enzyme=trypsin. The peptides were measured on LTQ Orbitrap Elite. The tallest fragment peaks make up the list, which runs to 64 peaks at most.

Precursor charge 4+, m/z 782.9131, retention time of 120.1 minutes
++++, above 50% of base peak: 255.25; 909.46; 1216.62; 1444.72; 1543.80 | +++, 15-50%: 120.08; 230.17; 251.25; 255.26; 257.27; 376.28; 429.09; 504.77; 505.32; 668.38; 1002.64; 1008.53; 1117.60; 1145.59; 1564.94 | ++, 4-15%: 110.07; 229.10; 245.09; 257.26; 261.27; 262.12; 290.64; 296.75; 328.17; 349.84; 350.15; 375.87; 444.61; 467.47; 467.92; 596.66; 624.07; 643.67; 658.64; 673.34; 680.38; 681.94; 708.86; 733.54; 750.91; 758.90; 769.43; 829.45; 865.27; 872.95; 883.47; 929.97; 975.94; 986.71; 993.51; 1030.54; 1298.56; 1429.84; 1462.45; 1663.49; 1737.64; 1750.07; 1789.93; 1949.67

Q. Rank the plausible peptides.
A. [+229.1629]-GQEEVHVHAPMVISNAGIFNTYEK[+229.1629], very high

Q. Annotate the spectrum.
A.
imm(H) 110.07
imm(F) 120.08
internal PM 229.10
whole tag 230.17
internal FN 262.12
internal PMV 328.17
y1 376.28
b7++ 504.77
y2 505.32
b16+++ 643.67
y3 668.38
b4 673.34
y4 769.43
y5 883.47
b6 909.46
b17++ 993.51
b7 1008.53
y6 1030.54
a8 1117.60
b8 1145.59
b9 1216.62
b11 1444.72
b12 1543.80